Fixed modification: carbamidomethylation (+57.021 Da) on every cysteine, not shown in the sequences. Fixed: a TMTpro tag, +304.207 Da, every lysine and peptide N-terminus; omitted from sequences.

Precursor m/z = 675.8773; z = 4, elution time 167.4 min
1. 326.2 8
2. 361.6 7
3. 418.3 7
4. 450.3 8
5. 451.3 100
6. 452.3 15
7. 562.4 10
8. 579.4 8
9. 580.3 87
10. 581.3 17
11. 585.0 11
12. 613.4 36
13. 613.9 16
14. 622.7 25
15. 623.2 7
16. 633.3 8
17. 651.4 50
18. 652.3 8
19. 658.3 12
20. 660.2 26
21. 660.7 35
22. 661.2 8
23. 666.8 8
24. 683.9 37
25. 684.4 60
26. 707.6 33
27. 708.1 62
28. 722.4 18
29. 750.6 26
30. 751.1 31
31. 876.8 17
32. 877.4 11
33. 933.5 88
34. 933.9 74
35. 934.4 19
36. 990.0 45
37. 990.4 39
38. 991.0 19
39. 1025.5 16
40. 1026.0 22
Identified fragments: [(326.2, "y3²⁺"), (361.6, "y4²⁺"), (418.3, "y5²⁺"), (451.3, "y1"), (452.3, "y1 isotope"), (562.4, "y2-H2O"), (580.3, "y2"), (581.3, "y2 isotope"), (651.4, "y3"), (652.3, "y3 isotope"), (722.4, "y4"), (751.1, "b11²⁺"), (876.8, "b13²⁺"), (933.5, "b14²⁺"), (990.0, "b15²⁺"), (1026.0, "b16²⁺")]
Candidate peptides:
  AVAFFLESIAM[Oxidation]HDIIAAEK, probability 90%
Elemental formula: C112[13C]14H200N24[15N]4O34S
Precursor mass error: -1.9 ppm
Share of listed intensity explained: 47%
Cleavages seen: 7 of 18
Protein's organism: Homo sapiens
Observed mass: 2699.480 Da

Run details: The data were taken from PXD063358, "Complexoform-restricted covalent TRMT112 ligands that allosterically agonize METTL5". The analysed material came from Homo sapiens. Sample details: strain: Ramos; material: cells; extract: streptavidin enrichment of probe-labelled proteins (protein-directed ABPP); method: TMT multiplex, MS3, Orbitrap; multiplexed conditions: DMSO or competitors FWG-1A, FWG-1B, FWG-2A, FWG-2B (50 µM, 3 h) followed by alkyne probes FWG-3A, FWG-3B, FWG-4A, FWG-4B (10 µM, 1 h); fraction: 10. Protease for the digest: trypsin. Acquired with CID fragmentation. MS2 resolution: low (0.5 m/z tolerance).